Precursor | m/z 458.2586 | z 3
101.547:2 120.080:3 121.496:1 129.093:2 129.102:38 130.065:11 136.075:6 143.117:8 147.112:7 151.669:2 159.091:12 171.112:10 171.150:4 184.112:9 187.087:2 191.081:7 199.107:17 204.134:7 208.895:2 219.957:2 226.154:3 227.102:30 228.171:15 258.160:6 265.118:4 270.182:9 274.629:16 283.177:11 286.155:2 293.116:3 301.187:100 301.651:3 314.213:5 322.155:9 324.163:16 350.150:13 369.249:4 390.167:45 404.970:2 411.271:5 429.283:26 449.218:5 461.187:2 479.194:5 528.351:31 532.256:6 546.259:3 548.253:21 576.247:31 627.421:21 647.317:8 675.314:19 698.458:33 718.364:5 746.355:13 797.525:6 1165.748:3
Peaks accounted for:
147.112 y1
204.134 y2
301.187 y3
429.283 y4
528.351 y5
627.421 y6
314.213 y6++
698.458 y7
797.525 y8
227.102 b2
390.167 b3
576.247 b4
675.314 b5
746.355 b6
129.102 y1-H2O
283.177 y3-H2O
411.271 y4-H2O
199.107 a2
548.253 a4
647.317 a5
143.117 int. VA-CO
171.112 int. VA
226.154 int. KP
228.171 int. VK
258.160 int. WV-CO
265.118 int. EY-CO
270.182 int. VAV
286.155 int. WV
293.116 int. EY
322.155 int. YW-CO
350.150 int. YW
369.249 int. VAVV
449.218 int. YWV
479.194 int. EYW
136.075 immonium Y
159.091 immonium W
Best candidate: PEYWVAVVKPGK - confident
Chemical formula: C67H101N15O16
Theoretical neutral mass: 1371.7551 Da
Precursor mass error: -0.8 ppm
Matched intensity: 85%
Backbone bonds with an ion: 10 of 11
From protein: Large ribosomal subunit protein uL16c (rpl16, P56793)
Protein positions: 90-101
Species: Arabidopsis thaliana
Precursor neutral mass: 1371.754 Da
Residues the ladder does not order: P1-E2

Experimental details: The sample was obtained from Arabidopsis thaliana. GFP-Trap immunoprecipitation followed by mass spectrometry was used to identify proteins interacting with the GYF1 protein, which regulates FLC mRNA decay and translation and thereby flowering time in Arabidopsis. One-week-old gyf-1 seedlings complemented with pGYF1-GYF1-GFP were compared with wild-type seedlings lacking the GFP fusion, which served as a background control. Recorded for this sample: material: seedlings; time: 1 week old; genotype: wild type; treatment: GFP-Trap pull-down; extract: GFP-Trap immunoprecipitate, on-bead digest. The digestion used trypsin. Instrument = Orbitrap Eclipse; fragmentation = HCD.